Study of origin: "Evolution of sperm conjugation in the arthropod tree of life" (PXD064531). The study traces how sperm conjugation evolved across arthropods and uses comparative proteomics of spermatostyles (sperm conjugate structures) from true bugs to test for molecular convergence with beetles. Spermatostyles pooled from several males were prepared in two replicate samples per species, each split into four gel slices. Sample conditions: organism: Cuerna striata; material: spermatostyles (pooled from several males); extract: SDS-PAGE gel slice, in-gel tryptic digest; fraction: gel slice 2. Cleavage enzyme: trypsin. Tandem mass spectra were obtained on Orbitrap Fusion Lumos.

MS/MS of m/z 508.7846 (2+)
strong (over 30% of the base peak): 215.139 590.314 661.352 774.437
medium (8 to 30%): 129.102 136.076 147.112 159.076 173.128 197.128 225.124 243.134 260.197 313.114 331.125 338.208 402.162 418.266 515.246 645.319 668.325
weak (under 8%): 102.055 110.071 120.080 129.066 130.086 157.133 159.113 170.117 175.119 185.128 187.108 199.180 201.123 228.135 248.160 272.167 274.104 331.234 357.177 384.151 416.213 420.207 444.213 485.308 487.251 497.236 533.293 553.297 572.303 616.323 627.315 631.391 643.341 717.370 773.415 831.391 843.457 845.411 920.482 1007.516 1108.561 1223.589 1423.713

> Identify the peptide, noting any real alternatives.
EILAGDSAIK
Probability: 0.99
Also possible: none

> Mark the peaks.
147.112 is y1+ | 260.197 is y2+ | 331.234 is y3+ | 418.266 is y4+ | 533.293 is y5+ | 590.314 is y6+ | 661.352 is y7+ | 774.437 is y8+ | 243.134 is b2+ | 129.102 is y1-H2O+ | 130.086 is y1-NH3+ | 572.303 is y6-H2O+ | 643.341 is y7-H2O+ | 225.124 is b2-H2O+ | 338.208 is b3-H2O+ | 668.325 is b7-H2O+ | 102.055 is a1+ | 215.139 is a2+ | 129.066 is int. AG | 157.133 is int. LA-CO | 159.076 is int. SA | 185.128 is int. LA | 274.104 is int. DSA | 331.125 is int. AGDS | 357.177 is int. LAGD
Probable second peptide in the scan: VSLDTSFKPQTGDK/3 at m/z 508.26, with 187.108 is b2+ | 420.207 is y4+ | 645.319 is y6+ | 773.415 is y7+ | 920.482 is y8+ | 1007.516 is y9+ | 1108.561 is y10+ | 1223.589 is y11+ | 1423.713 is y13+